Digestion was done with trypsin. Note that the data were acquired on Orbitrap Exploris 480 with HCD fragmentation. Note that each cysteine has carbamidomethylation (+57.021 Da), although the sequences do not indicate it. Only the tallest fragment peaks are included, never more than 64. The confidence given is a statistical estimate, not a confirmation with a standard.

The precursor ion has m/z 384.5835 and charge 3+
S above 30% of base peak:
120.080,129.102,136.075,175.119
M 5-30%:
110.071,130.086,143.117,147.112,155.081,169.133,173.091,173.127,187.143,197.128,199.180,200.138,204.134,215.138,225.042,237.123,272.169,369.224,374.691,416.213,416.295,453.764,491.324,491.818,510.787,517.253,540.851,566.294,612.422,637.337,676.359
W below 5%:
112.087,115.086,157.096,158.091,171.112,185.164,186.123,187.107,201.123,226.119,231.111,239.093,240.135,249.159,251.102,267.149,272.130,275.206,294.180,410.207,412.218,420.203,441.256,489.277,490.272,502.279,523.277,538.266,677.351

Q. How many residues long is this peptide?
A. A total of 10 residues.

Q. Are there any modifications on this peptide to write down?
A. None.

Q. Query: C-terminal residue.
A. Arginine [R].

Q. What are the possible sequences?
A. AVNRVPVLKR
Match probability: 99%

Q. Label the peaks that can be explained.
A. y1 175.119 | y3 416.295 | y5 612.422 | y8²⁺ 491.324 | y9²⁺ 540.851 | b2 171.112 | b4 441.256 | y1-NH3 158.091 | y3-NH3²⁺ 200.138 | b3-H2O 267.149 | a2 143.117 | imm(R-NH3) 112.087

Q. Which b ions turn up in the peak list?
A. b2 and b4.

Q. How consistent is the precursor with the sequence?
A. That is an error of -1.0 ppm, since the calculated m/z is 384.5839.